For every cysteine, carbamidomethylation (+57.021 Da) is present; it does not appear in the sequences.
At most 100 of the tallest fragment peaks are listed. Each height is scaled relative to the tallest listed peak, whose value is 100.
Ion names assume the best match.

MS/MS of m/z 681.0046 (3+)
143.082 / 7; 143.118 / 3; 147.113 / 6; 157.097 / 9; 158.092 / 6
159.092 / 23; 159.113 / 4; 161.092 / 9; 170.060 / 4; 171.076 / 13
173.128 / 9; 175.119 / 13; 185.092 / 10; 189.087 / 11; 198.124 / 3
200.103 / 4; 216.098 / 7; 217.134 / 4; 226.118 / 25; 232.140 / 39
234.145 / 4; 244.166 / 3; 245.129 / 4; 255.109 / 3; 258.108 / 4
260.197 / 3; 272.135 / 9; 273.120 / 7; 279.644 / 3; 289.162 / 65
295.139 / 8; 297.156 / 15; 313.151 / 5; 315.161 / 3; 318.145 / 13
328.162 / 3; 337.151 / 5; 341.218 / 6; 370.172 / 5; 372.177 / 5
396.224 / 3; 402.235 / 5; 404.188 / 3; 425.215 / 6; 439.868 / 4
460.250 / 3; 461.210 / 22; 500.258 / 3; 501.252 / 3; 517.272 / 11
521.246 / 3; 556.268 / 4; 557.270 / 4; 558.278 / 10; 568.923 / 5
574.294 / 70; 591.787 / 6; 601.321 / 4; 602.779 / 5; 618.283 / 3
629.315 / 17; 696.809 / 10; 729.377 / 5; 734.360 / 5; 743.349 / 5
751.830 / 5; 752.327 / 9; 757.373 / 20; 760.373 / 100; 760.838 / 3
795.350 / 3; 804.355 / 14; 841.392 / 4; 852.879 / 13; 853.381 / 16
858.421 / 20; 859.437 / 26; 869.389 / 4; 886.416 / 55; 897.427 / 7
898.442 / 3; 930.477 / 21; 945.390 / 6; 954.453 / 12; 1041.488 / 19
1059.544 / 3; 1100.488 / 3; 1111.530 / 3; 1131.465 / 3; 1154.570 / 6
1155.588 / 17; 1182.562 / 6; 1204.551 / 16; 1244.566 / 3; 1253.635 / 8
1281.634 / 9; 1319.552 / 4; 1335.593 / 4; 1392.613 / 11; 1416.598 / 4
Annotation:
175.12 y1
232.14 y2
460.25 y4
517.27 y5
574.29 y6
760.37 y7
859.44 y8
930.48 y9
1155.59 y11
558.28 b4
279.64 b4^2
629.32 b5
315.16 b5^2
757.37 b6
886.42 b7
1111.53 b9
556.27 b9^2
1182.56 b10
591.79 b10^2
1281.63 b11
734.36 b12^2
158.09 y1-NH3
557.27 y6-NH3
743.35 y7-NH3
372.18 y7-NH3^2
869.39 b7-NH3
601.32 a5
729.38 a6
858.42 a7
1154.57 a10
1253.64 a11
198.12 internal PQ-CO
200.10 internal AQ
216.10 internal QS
226.12 internal PQ
258.11 internal QE
297.16 internal PQA
396.22 internal PQAV
159.09 imm W
Candidate: RQSWAQEPQAVWGGIDGR, probability 0.99
Molecular formula: C89H133N29O27
Precursor error: -0.3 ppm
Share of listed intensity explained: 56%
Cleavages seen: 12 of 17
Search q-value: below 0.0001
Observed mass: 2039.992 Da
Order taken from the database: R1-W4, P8-Q9, I15-D16
Looks chimeric with: STFPSQGMYSGHWLGDNR (3+, m/z 680.64): b2 189.09, y2 289.16, y3 404.19, y4 461.21, y7 897.43, y8 954.45, y9 1041.49, y10 1204.55, y11 1335.59, y12 1392.61

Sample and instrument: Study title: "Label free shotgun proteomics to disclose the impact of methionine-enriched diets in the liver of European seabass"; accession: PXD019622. The analysed material came from Dicentrarchus labrax. Proteins were proteolysed with trypsin. Note that the instrument was Q Exactive.